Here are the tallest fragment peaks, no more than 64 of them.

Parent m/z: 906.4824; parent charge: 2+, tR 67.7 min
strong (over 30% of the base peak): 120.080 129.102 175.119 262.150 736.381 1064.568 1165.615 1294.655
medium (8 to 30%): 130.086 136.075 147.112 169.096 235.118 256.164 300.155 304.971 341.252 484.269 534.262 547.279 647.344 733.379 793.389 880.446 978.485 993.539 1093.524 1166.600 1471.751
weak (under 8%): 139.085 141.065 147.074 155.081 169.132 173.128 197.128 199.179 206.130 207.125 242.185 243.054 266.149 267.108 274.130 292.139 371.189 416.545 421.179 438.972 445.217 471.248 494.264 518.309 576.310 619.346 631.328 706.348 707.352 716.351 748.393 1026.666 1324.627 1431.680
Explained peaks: 175.119 = y1 +R, 262.150 = y2 +S, 547.279 = y5 +AVD, 733.379 = y7 +SV, 880.446 = y8 +F, 993.539 = y9 +L, 1064.568 = y10 +A, 1165.615 = y11 +T, 1294.655 = y12 +E, 716.351 = y13²⁺ +H, 793.389 = y15²⁺ +GP, 518.309 = b5, 647.344 = b6 +E, 748.393 = b7 +T, 1166.600 = b11, 707.352 = y13-H2O²⁺, 199.179 = a2, 155.081 = int GP, 235.118 = int PH, 267.108 = int HE, 292.139 = int GPH, 421.179 = int GPHE, 120.080 = imm. F
Candidates:
- LLGPHETALFSVAVDSR 0.99
Modified residues: none
Molecular formula: C81H130N22O25
Precursor error: -4.1 ppm
Explained intensity: 54%
Bond coverage: 12 of 16
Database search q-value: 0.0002
Measured neutral mass: 1810.950 Da

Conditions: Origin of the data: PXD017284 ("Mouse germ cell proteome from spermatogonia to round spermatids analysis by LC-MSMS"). In terms of species, the sample is from Mus musculus. Conditions of this sample: material: male germ cells; fraction: fraction 4. Proteolysis was carried out with trypsin. These are HCD spectra acquired on Q Exactive HF.